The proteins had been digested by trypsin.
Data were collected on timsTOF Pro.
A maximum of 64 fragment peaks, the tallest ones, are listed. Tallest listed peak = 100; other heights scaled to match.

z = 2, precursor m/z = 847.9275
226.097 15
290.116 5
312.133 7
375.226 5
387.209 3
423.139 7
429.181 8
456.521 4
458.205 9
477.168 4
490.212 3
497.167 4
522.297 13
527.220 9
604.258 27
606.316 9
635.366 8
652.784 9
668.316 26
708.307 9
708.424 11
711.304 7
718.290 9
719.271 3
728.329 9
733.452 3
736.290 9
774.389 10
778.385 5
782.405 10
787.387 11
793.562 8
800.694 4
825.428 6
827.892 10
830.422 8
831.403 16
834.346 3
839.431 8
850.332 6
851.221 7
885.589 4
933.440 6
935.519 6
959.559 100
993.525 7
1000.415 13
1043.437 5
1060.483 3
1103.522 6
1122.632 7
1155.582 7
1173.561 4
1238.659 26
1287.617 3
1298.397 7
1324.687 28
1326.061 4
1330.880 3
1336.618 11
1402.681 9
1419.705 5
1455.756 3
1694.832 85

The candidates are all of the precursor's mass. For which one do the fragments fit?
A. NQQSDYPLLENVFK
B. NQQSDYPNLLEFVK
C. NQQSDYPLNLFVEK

C

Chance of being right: 99%
Fragment assignments: 375.226 is y3 | 458.205 is b4 | 522.297 is y4 | 635.366 is y5 | 718.290 is b6-H2O | 719.271 is b6-NH3 | 736.290 is b6 | 782.405 is y13-NH3²⁺ | 839.431 is prec-NH3²⁺ | 959.559 is y8 | 1043.437 is b9-NH3 | 1060.483 is b9 | 1122.632 is y9 | 1173.561 is b10 | 1324.687 is y11 | 1402.681 is b12-NH3 | 1419.705 is b12